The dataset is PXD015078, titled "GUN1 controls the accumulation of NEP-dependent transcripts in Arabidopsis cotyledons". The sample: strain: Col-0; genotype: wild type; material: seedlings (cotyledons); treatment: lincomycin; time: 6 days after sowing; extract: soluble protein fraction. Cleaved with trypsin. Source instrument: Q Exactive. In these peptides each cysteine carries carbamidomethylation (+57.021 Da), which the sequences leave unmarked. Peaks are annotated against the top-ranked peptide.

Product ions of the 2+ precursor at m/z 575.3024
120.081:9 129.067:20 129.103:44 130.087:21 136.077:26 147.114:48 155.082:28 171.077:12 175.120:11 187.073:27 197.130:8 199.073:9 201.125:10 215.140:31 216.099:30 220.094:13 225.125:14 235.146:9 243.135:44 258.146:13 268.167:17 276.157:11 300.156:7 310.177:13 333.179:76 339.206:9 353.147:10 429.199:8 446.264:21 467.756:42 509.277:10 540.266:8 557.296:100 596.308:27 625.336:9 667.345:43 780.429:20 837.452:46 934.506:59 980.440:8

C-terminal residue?
K, lysine.

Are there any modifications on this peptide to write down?
No reportable modification.

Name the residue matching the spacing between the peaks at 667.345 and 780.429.
Observed difference: 113.084. Matching residue: leucine or isoleucine (L/I). Residue mass: 113.084.

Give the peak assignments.
147.114 is y1 +K, 310.177 is y2 +Y, 509.277 is y4 +AQ, 596.308 is y5 +S, 667.345 is y6 +A, 780.429 is y7 +L, 837.452 is y8 +G, 934.506 is y9 +P, 467.756 is y9++, 216.099 is b2 +TN, 129.103 is y1-H2O, 130.087 is y1-NH3, 199.073 is b2-NH3, 353.147 is b4-NH3, 155.082 is internal PG, 268.167 is internal PGL, 339.206 is internal PGLA, 136.077 is imm. Y

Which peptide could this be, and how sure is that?
TNPGLASAQYK (prob. 99%)

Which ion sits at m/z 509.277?
The ion at m/z 509.277 is y4, corresponding to the last 4 residues (AQYK), charge 1+.

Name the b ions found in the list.
b2.